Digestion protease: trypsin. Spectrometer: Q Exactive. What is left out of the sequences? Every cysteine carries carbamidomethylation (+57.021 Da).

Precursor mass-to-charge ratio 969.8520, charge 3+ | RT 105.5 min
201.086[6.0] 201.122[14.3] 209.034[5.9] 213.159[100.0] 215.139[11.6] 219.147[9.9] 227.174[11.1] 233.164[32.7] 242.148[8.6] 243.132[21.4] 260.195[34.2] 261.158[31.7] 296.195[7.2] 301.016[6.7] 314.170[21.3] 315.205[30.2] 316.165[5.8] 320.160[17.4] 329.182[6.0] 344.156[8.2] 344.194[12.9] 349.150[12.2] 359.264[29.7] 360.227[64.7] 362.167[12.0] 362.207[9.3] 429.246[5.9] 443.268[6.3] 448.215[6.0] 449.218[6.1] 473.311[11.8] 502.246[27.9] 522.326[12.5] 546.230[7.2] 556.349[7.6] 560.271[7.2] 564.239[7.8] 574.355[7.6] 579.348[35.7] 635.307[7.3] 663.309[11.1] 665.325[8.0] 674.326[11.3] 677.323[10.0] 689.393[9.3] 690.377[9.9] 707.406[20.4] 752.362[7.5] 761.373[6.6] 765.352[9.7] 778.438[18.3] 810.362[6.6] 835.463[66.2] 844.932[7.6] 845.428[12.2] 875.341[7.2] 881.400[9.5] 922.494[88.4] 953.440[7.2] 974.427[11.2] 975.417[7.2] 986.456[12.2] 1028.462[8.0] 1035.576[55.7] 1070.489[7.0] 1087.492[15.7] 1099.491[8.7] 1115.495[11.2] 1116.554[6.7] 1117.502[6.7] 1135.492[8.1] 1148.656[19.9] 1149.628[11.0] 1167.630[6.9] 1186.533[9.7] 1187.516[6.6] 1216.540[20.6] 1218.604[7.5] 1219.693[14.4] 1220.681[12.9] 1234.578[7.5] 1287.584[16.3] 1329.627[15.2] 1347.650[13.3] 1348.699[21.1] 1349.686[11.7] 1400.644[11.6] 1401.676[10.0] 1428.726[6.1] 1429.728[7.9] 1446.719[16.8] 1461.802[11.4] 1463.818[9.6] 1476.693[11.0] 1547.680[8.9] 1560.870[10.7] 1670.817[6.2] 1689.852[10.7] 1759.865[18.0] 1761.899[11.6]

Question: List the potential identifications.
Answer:
- VLFLTSFADDHTVLEAILSGAQGYVLK, high, 99%

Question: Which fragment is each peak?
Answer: y2 at 260.195, y3 at 359.264, y4 at 522.326, y5 at 579.348, y6 at 707.406, y7 at 778.438, y8 at 835.463, y9 at 922.494, y10 at 1035.576, y11 at 1148.656, y12 at 1219.693, y14 at 1461.802, y15 at 1560.870, b2 at 213.159, b3 at 360.227, b4 at 473.311, b5 at 574.355, b12 at 1347.650, b12++ at 674.326, b13 at 1446.719, b15++ at 844.932, b16 at 1759.865, y6-NH3 at 690.377, b5-H2O at 556.349, b12-H2O at 1329.627, b12-H2O++ at 665.325, b13-H2O at 1428.726, b15-H2O at 1670.817, EA internal at 201.086, TV internal at 201.122, LT internal at 215.139, IL internal at 227.174, LF-CO internal at 233.164, LE internal at 243.132, LF internal at 261.158, LEA internal at 314.170, GYV internal at 320.160, LSGA internal at 329.182, SGAQ internal at 344.156, FLT-H2O internal at 344.194, QGY internal at 349.150, FLT internal at 362.207, QGYV internal at 448.215, b15++ iso1 at 845.428, b13-H2O iso1 at 1429.728

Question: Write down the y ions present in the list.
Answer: y2, y3, y4, y5, y6, y7, y8, y9, y10, y11, y12, y14 and y15.

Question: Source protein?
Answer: Transcriptional regulatory protein DevR (DosR) (devR, A0A0K2G7M3), residues 85 to 111.